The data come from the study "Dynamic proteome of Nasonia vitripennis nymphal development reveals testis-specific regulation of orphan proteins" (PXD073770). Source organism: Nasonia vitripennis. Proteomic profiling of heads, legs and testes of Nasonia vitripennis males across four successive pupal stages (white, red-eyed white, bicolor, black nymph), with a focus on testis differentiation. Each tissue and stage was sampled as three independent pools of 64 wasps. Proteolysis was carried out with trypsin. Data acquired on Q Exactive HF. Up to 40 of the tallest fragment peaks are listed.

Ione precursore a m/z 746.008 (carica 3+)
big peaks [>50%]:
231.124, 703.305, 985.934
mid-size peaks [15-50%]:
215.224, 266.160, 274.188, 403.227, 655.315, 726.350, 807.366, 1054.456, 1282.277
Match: KHEEVEKEEDEQAHDEVR
Confidence: 0.90
Molecular formula: C91H142N28O38
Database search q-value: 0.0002
Organism: Nasonia vitripennis
Interpreted peaks: [(274.188, "y_2"), (403.227, "y_3"), (655.315, "y_5"), (726.350, "y_6"), (807.366, "y_13^2+"), (985.934, "y_16^2+"), (1054.456, "y_17^2+"), (703.305, "y_17^3+"), (266.160, "b_2")]